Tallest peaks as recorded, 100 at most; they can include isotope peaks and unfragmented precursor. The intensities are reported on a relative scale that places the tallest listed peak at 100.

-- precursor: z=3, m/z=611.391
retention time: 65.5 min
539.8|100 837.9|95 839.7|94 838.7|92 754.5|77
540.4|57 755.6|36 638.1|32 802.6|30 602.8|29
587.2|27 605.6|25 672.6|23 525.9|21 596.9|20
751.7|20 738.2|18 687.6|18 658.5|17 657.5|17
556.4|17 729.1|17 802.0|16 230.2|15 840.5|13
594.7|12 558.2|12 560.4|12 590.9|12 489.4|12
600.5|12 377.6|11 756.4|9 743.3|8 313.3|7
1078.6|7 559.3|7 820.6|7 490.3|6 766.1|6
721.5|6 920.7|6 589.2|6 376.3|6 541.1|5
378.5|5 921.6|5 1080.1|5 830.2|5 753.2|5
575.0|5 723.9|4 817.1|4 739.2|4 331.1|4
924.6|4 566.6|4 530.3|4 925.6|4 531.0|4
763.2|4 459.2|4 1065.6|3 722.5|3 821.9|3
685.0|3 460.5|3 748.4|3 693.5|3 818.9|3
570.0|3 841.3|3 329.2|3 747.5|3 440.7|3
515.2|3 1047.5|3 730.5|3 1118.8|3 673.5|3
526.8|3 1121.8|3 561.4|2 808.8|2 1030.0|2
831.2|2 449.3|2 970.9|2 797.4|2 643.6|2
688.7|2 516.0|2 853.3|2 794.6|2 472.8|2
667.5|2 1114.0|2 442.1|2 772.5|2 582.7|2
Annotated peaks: 376.3 y1, 489.4 y2, 560.4 y3, 657.5 y4, 754.5 y5, 377.6 y5++, 556.4 y6++, 638.1 y7++, 687.6 y8++, 751.7 y9++, 331.1 b1, 459.2 b2, 230.2 b2++, 558.2 b3, 721.5 b4, 1078.6 b5, 539.8 b5++, 672.6 b8++, 729.1 b9++, 605.6 precursor-H2O+++, 561.4 y3 isotope, 722.5 b4 isotope, 755.6 y5 isotope
ID: [+229.1629]-TQVYK[+229.1629]PPALK[+229.1629] - very strong, 99%
Modifications: a TMT 6/10/11-plex tag on the N-terminus, a TMT 6/10/11-plex tag on K5 and a TMT 6/10/11-plex tag on K10; Formula: C78[13C]12H149N16[15N]3O20; Theoretical neutral mass: 1831.1540 Da; Explained intensity: 37%; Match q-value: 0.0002; Residues the ladder does not order: none

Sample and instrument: Derived from Homo sapiens. Digestion: trypsin. Tandem mass spectra were obtained on Orbitrap Fusion Lumos by means of CID fragmentation. Fragment tolerance: 0.5 m/z.